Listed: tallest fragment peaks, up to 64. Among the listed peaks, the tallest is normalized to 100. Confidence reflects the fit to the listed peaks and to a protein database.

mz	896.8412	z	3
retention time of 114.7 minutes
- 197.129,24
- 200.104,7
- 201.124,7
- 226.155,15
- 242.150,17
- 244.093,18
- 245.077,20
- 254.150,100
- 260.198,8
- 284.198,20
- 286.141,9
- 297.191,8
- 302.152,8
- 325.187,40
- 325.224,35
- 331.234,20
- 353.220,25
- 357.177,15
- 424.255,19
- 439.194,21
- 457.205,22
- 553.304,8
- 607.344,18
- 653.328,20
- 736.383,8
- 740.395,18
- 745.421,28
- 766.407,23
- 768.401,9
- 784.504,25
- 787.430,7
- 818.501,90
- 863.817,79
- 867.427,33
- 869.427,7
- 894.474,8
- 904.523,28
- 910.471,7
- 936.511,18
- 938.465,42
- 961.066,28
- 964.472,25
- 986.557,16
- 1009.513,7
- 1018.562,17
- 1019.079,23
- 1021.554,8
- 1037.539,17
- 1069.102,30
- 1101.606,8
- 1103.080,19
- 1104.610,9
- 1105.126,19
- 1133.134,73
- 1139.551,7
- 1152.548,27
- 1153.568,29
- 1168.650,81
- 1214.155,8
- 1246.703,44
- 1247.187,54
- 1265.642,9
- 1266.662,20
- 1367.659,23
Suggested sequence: VPGVAGATDLGDGRPTLVLDLAALGLAR (prob. 90%)
Mods: none; Precursor mass error: +1.8 ppm; Intensity explained: 51%; Bond coverage: 10 of 27; Protein: histidine kinase (MXAN_6964, Q1CWZ4); Position in protein: 637-664; Protein's organism: Myxococcus xanthus; Precursor neutral mass: 2687.502 Da
Peak annotations:
- 197.129,24 <b2>
- 200.104,7 <internal AGA>
- 201.124,7 <none>
- 226.155,15 <a3>
- 242.150,17 <internal ALG>
- 244.093,18 <none>
- 245.077,20 <none>
- 254.150,100 <b3>
- 260.198,8 <none>
- 284.198,20 <internal LGL>
- 286.141,9 <internal DLG>
- 297.191,8 <none>
- 302.152,8 <none>
- 325.187,40 <internal PGVA>
- 325.224,35 <a4>
- 331.234,20 <none>
- 353.220,25 <b4>
- 357.177,15 <none>
- 424.255,19 <b5>
- 439.194,21 <none>
- 457.205,22 <none>
- 553.304,8 <none>
- 607.344,18 <none>
- 653.328,20 <none>
- 736.383,8 <none>
- 740.395,18 <none>
- 745.421,28 <none>
- 766.407,23 <none>
- 768.401,9 <none>
- 784.504,25 <y8>
- 787.430,7 <none>
- 818.501,90 <y16^2+>
- 863.817,79 <y27^3+>
- 867.427,33 <none>
- 869.427,7 <none>
- 894.474,8 <none>
- 904.523,28 <y18^2+>
- 910.471,7 <none>
- 936.511,18 <none>
- 938.465,42 <none>
- 961.066,28 <y19^2+>
- 964.472,25 <none>
- 986.557,16 <none>
- 1009.513,7 <none>
- 1018.562,17 <none>
- 1019.079,23 <none>
- 1021.554,8 <none>
- 1037.539,17 <none>
- 1069.102,30 <y21^2+>
- 1101.606,8 <none>
- 1103.080,19 <none>
- 1104.610,9 <none>
- 1105.126,19 <none>
- 1133.134,73 <y23^2+>
- 1139.551,7 <none>
- 1152.548,27 <none>
- 1153.568,29 <none>
- 1168.650,81 <y24^2+>
- 1214.155,8 <none>
- 1246.703,44 <y26^2+>
- 1247.187,54 <none>
- 1265.642,9 <none>
- 1266.662,20 <none>
- 1367.659,23 <none>

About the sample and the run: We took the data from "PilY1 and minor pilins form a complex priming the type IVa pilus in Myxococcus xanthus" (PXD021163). The sample was taken from Myxococcus xanthus DK 1622. The sample: strain: DK1622 derivative. The peptides come from proteins digested with trypsin. The mass spectrometer was Q Exactive.